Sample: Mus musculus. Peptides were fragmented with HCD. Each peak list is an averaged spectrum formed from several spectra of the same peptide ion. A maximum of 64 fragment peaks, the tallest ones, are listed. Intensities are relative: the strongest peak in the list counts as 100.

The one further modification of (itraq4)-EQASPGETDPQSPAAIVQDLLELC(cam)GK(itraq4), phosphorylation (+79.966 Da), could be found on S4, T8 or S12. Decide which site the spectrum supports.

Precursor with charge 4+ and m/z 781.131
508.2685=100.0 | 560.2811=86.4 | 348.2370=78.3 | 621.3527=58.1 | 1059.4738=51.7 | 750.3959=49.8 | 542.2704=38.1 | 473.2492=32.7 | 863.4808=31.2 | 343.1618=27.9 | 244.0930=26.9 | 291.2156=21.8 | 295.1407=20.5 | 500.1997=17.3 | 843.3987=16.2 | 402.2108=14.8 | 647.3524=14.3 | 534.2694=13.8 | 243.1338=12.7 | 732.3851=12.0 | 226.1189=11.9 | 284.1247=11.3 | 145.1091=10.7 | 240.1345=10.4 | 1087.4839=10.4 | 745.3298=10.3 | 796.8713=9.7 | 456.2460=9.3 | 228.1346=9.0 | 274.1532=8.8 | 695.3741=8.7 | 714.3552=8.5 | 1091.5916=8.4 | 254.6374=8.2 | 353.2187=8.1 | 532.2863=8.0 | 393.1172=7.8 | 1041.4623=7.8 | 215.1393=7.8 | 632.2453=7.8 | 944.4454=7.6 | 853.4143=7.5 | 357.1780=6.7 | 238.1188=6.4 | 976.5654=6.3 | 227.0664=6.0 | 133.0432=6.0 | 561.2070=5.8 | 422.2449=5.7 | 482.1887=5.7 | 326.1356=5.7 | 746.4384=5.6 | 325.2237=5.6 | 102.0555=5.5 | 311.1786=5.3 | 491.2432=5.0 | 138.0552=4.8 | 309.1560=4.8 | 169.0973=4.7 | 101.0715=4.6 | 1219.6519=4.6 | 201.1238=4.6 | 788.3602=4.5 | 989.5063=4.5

Modification site S12, peptide (itraq4)-EQASPGETDPQS(ph)PAAIVQDLLELC(cam)GK(itraq4). A fit to b8 at 944.4454 and b9 at 1059.4738 is obtained with S12 and not with T8. Looking at b4 at 560.2811, b7 at 843.3987 and b9 at 1059.4738, the match is with S12, not with S4.

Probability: 99%
Annotation:
| m/z | ion |
|---|---|
| 291.2156 | y1 |
| 348.2370 | y2 |
| 508.2685 | y3 |
| 254.6374 | y3(2+) |
| 621.3527 | y4 |
| 311.1786 | y4(2+) |
| 750.3959 | y5 |
| 863.4808 | y6 |
| 976.5654 | y7 |
| 1091.5916 | y8 |
| 1219.6519 | y9 |
| 274.1532 | b1 |
| 402.2108 | b2 |
| 473.2492 | b3 |
| 560.2811 | b4 |
| 714.3552 | b6 |
| 843.3987 | b7 |
| 944.4454 | b8 |
| 1059.4738 | b9 |
| 491.2432 | y3-17 |
| 732.3851 | y5-18 |
| 542.2704 | b4-18 |
| 1041.4623 | b9-18 |
| 532.2863 | a4 |
| 169.0973 | PA internal |
| 215.1393 | LE-28 internal |
| 226.1189 | PQ internal |
| 228.1346 | VQ internal |
| 240.1345 | PAA internal |
| 243.1338 | LE internal |
| 244.0930 | QD internal |
| 284.1247 | PGE internal |
| 343.1618 | VQD internal |
| 353.2187 | PAAI internal |
| 357.1780 | QDL internal |
| 393.1172 | PQS(ph) internal |
| 456.2460 | IVQD internal |
| 500.1997 | PGETD internal |
| 561.2070 | PQS(ph)PA internal |
| 632.2453 | PQS(ph)PAA internal |
| 101.0715 | Q immonium |
| 102.0555 | E immonium |
| 133.0432 | C(cam) immonium |
| 145.1091 | tag ion |